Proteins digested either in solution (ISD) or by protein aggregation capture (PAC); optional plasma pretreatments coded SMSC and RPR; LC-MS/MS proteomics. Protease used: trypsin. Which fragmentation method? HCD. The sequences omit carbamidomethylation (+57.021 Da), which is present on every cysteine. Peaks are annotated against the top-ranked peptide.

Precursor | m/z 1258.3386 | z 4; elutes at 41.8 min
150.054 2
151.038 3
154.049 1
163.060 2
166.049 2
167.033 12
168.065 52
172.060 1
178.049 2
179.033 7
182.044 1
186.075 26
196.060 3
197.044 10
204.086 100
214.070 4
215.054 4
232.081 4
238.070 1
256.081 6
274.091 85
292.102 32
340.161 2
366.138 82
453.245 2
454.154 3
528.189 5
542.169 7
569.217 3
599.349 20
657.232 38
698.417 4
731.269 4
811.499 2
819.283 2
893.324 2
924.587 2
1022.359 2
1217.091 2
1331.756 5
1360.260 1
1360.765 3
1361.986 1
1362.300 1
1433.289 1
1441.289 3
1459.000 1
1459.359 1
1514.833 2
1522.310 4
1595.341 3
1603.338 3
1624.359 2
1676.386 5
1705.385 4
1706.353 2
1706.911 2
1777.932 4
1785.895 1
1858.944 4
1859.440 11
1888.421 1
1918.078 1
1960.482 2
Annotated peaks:
599.349: y5+
698.417: y6+
811.499: y7+
924.587: y8+
168.065: oxonium HexNAc-2H2O
186.075: oxonium HexNAc-H2O
204.086: oxonium HexNAc
274.091: oxonium NeuAc-H2O
292.102: oxonium NeuAc
366.138: oxonium HexHexNAc
528.189: oxonium Hex2HexNAc
657.232: oxonium HexHexNAcNeuAc
1331.756: Y1+Fuc++
1360.260: Y2++
1433.289: Y2+Fuc++
1441.289: Y3++
1522.310: Y4++
1603.338: Y5++
340.161: internal PQN
453.245: internal PQNL
1360.765: Y2++ iso1
Sequence: VGQLQLSHN(HexNAc5Hex6Fuc1NeuAc2)LSLVILVPQNLK as its M+1 isotope
Match probability: 90%
Mods: an N-glycan of composition HexNAc5Hex6Fuc1NeuAc2 on N9 | Chemical formula: C209H350N36O104 | Calculated mass: 5028.3206 Da | Share of listed intensity explained: 77% | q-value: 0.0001 | Neutral mass: 5029.325 Da (M+1 peak) | Stretches of unproven order: V1-V13, P17-K21